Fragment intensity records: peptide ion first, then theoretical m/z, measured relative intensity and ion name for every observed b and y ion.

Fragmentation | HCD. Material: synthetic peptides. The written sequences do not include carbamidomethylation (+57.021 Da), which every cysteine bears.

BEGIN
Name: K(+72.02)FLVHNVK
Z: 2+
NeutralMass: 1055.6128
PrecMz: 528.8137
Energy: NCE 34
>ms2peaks
pk 147.11 39 y(1)
pk 246.18 8 y(2)
pk 249.15 1 y(4)(2+)
pk 348.19 56 b(2)
pk 349.21 9 b(5)(2+)
pk 355.22 2 y(6)(2+)
pk 360.22 39 y(3)
pk 406.23 26 b(6)(2+)
pk 428.76 2 y(7)(2+)
pk 461.28 49 b(3)
pk 497.28 80 y(4)
pk 560.34 6 b(4)
pk 596.35 49 y(5)
pk 697.40 13 b(5)
pk 709.44 100 y(6)
pk 811.45 18 b(6)
pk 856.50 58 y(7)
pk 910.51 9 b(7)
END

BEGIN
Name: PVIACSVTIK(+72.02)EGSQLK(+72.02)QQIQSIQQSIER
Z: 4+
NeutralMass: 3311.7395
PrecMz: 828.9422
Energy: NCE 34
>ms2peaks
pk 175.12 65 y(1)
pk 197.13 69 b(2)
pk 304.16 27 y(2)
pk 310.21 29 b(3)
pk 381.25 15 b(4)
pk 417.25 16 y(3)
pk 504.28 33 y(4)
pk 553.30 6 y(13)(3+)
pk 632.34 22 y(5)
pk 664.35 6 b(12)(2+)
pk 760.39 92 y(6)
pk 771.90 13 b(14)(2+)
pk 873.48 27 y(7)
pk 960.51 83 y(8)
pk 1088.57 100 y(9)
pk 1201.65 38 y(10)
pk 1329.71 24 y(11)
pk 1341.21 9 b(23)(2+)
pk 1457.77 32 y(12)
pk 1657.89 7 y(13)
END

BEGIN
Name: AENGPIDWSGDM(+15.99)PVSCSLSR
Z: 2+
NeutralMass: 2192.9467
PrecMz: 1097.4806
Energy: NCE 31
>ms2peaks
pk 175.12 100 y(1)
pk 201.09 19 b(2)
pk 262.15 55 y(2)
pk 372.15 40 b(4)
pk 375.24 18 y(3)
pk 462.27 95 y(4)
pk 582.29 40 b(6)
pk 697.32 44 b(7)
pk 709.33 8 y(6)
pk 883.39 39 b(8)
pk 911.91 39 y(16)(2+)
pk 940.42 10 y(17)(2+)
pk 970.43 32 b(9)
pk 1167.51 5 y(10)
pk 1224.53 6 y(11)
pk 1485.63 1 b(14)
END

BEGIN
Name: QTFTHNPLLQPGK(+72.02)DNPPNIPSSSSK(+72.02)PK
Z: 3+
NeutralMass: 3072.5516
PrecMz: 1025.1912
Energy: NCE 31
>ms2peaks
pk 147.11 5 y(1)
pk 230.11 5 b(2)
pk 244.17 23 y(2)
pk 377.18 1 b(3)
pk 413.70 1 b(7)(2+)
pk 444.28 3 y(3)
pk 445.23 1 y(8)(2+)
pk 501.78 1 y(9)(2+)
pk 526.78 3 b(9)(2+)
pk 531.31 2 y(4)
pk 590.81 1 b(10)(2+)
pk 607.32 3 y(11)(2+)
pk 615.29 6 b(5)
pk 618.35 1 y(5)
pk 655.85 100 y(12)(2+)
pk 712.87 6 y(13)(2+)
pk 729.33 19 b(6)
pk 770.39 1 y(14)(2+)
pk 792.41 2 y(7)
pk 870.44 2 y(15)(2+)
pk 882.44 1 b(15)(2+)
pk 889.46 75 y(8)
pk 898.95 1 y(16)(2+)
pk 930.97 1 b(16)(2+)
pk 939.47 9 b(8)
pk 947.48 46 y(17)(2+)
pk 979.49 1 b(17)(2+)
pk 1002.55 12 y(9)
pk 1011.51 5 y(18)(2+)
pk 1036.51 3 b(18)(2+)
pk 1052.55 22 b(9)
pk 1093.06 2 b(19)(2+)
pk 1116.59 8 y(10)
pk 1180.61 36 b(10)
pk 1213.64 19 y(11)
pk 1310.70 34 y(12)
pk 1334.69 1 b(12)
pk 1422.73 1 y(25)(2+)
pk 1424.74 1 y(13)
pk 1539.76 7 y(14)
pk 1649.83 1 b(14)
pk 1763.87 13 b(15)
pk 1893.96 3 y(17)
END

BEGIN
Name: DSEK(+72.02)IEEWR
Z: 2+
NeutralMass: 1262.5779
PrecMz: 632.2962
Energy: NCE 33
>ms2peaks
pk 175.12 44 y(1)
pk 203.07 17 b(2)
pk 332.11 8 b(3)
pk 361.20 52 y(2)
pk 466.75 4 y(6)(2+)
pk 490.24 27 y(3)
pk 532.22 13 b(4)
pk 619.28 87 y(4)
pk 732.37 100 y(5)
pk 932.48 48 y(6)
pk 1061.53 15 y(7)
END

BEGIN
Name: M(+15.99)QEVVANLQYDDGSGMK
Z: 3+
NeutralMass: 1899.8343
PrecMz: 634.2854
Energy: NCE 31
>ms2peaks
pk 147.11 27 y(1)
pk 276.10 22 b(2)
pk 278.15 16 y(2)
pk 335.17 11 y(3)
pk 405.14 26 b(3)
pk 422.21 6 y(4)
pk 436.68 5 y(8)(2+)
pk 479.23 28 y(5)
pk 504.21 49 b(4)
pk 557.25 1 y(10)(2+)
pk 594.26 26 y(6)
pk 603.28 65 b(5)
pk 674.32 32 b(6)
pk 709.28 38 y(7)
pk 788.36 31 b(7)
pk 813.38 1 y(15)(2+)
pk 872.35 100 y(8)
pk 877.41 1 y(16)(2+)
pk 901.44 7 b(8)
pk 1000.40 23 y(9)
pk 1029.50 1 b(9)
pk 1113.49 8 y(10)
pk 1227.53 1 y(11)
END

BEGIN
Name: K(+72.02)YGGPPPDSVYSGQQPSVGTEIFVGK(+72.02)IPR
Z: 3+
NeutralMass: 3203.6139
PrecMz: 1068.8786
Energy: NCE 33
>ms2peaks
pk 175.12 13 y(1)
pk 272.17 61 y(2)
pk 364.19 11 b(2)
pk 371.23 4 y(6)(2+)
pk 385.26 23 y(3)
pk 421.21 14 b(3)
pk 478.23 18 b(4)
pk 535.76 4 b(10)(2+)
pk 575.28 18 b(5)
pk 585.37 12 y(4)
pk 642.39 85 y(5)
pk 672.34 9 b(6)
pk 741.46 51 y(6)
pk 786.44 12 y(14)(2+)
pk 884.41 8 b(8)
pk 888.53 75 y(7)
pk 971.45 5 b(9)
pk 1001.61 52 y(8)
pk 1070.52 23 b(10)
pk 1130.66 24 y(9)
pk 1231.70 21 y(10)
pk 1233.58 16 b(11)
pk 1288.73 99 y(11)
pk 1320.61 3 b(12)
pk 1377.63 5 b(13)
pk 1387.79 17 y(12)
pk 1474.83 10 y(13)
pk 1505.69 6 b(14)
pk 1571.88 100 y(14)
pk 1699.94 5 y(15)
END

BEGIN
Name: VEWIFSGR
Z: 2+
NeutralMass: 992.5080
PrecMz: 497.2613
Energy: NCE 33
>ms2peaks
pk 175.12 16 y(1)
pk 229.12 29 b(2)
pk 232.14 5 y(2)
pk 290.17 1 y(5)(2+)
pk 319.17 19 y(3)
pk 383.21 1 y(6)(2+)
pk 415.20 9 b(3)
pk 466.24 84 y(4)
pk 579.32 59 y(5)
pk 765.40 100 y(6)
pk 894.45 21 y(7)
END